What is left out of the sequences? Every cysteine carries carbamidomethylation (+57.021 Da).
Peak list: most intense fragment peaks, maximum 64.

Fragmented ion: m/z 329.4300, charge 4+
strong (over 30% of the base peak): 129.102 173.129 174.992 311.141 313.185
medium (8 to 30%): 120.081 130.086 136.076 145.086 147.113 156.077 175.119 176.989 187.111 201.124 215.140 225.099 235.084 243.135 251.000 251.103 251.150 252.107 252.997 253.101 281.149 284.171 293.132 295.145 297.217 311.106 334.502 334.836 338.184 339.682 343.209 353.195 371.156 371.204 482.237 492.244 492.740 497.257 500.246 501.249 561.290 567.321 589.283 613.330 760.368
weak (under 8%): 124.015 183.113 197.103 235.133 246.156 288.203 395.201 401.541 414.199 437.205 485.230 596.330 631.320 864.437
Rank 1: ISLHNHLESHK (confidence 90%)
Error: +5.2 ppm
Observed mass: 1313.691 Da
Order not fixed by the main ion series: I1-S2, N5-H6
Peaks accounted for: 147.113 y1, 284.171 y2, 371.204 y3, 500.246 y4, 613.330 y5, 864.437 y7, 501.249 y8^2, 334.502 y8^3, 201.124 b2, 129.102 y1-H2O, 130.086 y1-NH3, 353.195 y3-H2O, 482.237 y4-H2O, 492.244 y8-H2O^2, 492.740 y8-NH3^2, 183.113 b2-H2O, 173.129 a2, 338.184 int. SLH, 334.836 y8^3 13C

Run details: In terms of species, the sample is from Homo sapiens. Sample details: run type: fraction series; strain: HEK293; material: cells; dose: 250 µg peptide; fraction: 06. enzyme=trypsin. Dissociation method: HCD.